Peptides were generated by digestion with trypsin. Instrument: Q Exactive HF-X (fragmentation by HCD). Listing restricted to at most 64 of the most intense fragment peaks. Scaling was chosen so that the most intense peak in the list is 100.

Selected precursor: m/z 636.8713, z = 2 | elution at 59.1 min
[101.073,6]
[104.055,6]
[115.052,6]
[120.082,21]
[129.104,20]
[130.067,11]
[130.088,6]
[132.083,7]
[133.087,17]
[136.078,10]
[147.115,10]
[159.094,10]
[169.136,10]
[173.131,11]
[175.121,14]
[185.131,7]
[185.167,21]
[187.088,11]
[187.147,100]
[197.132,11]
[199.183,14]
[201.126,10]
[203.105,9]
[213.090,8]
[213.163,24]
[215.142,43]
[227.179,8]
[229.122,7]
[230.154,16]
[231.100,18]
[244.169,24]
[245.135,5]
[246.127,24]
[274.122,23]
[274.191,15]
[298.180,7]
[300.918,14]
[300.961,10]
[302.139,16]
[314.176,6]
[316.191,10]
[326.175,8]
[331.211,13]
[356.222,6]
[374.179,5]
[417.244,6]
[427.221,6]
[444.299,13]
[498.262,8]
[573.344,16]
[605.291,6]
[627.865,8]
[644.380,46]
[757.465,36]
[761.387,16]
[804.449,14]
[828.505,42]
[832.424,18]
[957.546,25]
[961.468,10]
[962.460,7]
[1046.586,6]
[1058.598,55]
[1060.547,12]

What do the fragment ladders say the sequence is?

Since the precursor at m/z 636.8713 has charge 2+, its neutral mass is 1271.728 Da.

y ladder as read from the C-terminus, with water plus a proton (19.018) as the base:
y1 175.121: +156.103 = R
y2 274.191: +99.070 = V
y3 331.211: +57.020 = G
y4 444.299: +113.088 = L/I
y5 573.344: +129.045 = E
y6 644.380: +71.036 = A
y7 757.465: +113.085 = L/I
y8 828.505: +71.040 = A
y9 957.546: +129.041 = E
y10 1058.598: +101.052 = T
Between the last y ion and the whole peptide (MH+): 214.14 = a mass that would fit L/I + T

Starting from a proton (1.007), the b series reads from the N-terminus:
b2 215.142: +214.135 = a mass that would fit L/I + T
b3 316.191: +101.049 = T

That gives <214.135>TEALAELGVR; these steps do not settle the rest. Leu and Ile weigh the same, so both are written L.

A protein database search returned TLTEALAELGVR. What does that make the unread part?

214.135 = TL (calculated 214.132)
Calculated mass 1271.709 Da; observed 1271.728 Da.

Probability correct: 99%
Identified fragments: 187.147 = a2, 1058.598 = y10, 644.380 = y6, 215.142 = b2, 828.505 = y8, 757.465 = y7, 957.546 = y9, 231.100 = int TE, 573.344 = y5, 302.139 = int TEA, 274.191 = y2, 175.121 = y1, 444.299 = y4, 331.211 = y3, 197.132 = b2-H2O, 316.191 = b3, 203.105 = int TE-CO, 498.262 = b5-H2O, 627.865 = precursor-H2O++, 213.090 = int TE-H2O, 298.180 = b3-H2O, 185.131 = int AL, 427.221 = b4-H2O, 314.176 = int EAL